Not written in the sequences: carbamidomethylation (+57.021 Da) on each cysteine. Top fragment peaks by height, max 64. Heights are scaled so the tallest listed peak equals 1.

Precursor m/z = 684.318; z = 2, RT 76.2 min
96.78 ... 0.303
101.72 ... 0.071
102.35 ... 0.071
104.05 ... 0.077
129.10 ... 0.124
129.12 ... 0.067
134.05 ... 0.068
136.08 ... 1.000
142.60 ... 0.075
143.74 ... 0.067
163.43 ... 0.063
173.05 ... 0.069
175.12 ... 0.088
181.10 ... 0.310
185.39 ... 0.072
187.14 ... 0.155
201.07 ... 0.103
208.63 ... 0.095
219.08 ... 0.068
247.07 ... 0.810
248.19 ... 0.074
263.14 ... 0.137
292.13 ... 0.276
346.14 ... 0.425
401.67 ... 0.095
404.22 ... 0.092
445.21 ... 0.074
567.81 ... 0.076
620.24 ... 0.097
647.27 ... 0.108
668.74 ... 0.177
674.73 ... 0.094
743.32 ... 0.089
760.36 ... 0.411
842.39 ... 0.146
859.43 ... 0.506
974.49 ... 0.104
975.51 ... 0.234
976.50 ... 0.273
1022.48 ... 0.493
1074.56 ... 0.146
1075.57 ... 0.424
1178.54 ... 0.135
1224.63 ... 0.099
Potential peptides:
  MDVYVIRDGEGN (confidence 0.99)
Elemental formula: C57H90N16O21S
Bonds covered: 6 of 11
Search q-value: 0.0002
Protein match: TraK lipoprotein (traK, P41066)
Species: Escherichia coli
Measured neutral mass: 1366.621 Da
Residues whose order the peaks leave open: M1-D2, R7-E10, G11-N12
Ion assignments: imm M 104.05 | imm Y 136.08 | y2-NH3 173.05 | a2 219.08 | b2 247.07 | int VY 263.14 | b3 346.14 | y6 647.27 | y7-NH3 743.32 | y7 760.36 | y8-NH3 842.39 | y8 859.43 | y9 1022.48 | b10 1178.54

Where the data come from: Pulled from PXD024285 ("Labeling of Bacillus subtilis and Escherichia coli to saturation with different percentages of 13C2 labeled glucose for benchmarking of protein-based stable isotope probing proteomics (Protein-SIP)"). Organisms in this study: Escherichia coli and Bacillus subtilis subsp. subtilis 6051-HGW. Sample conditions: strain: K12; material: cells; medium: M9 minimal medium with glucose; treatment: glucose-2-13C labeling; dose: 0% 13C2 glucose (natural abundance). Peptides were generated by digestion with trypsin. Instrument: Q Exactive Plus; fragmentation: HCD.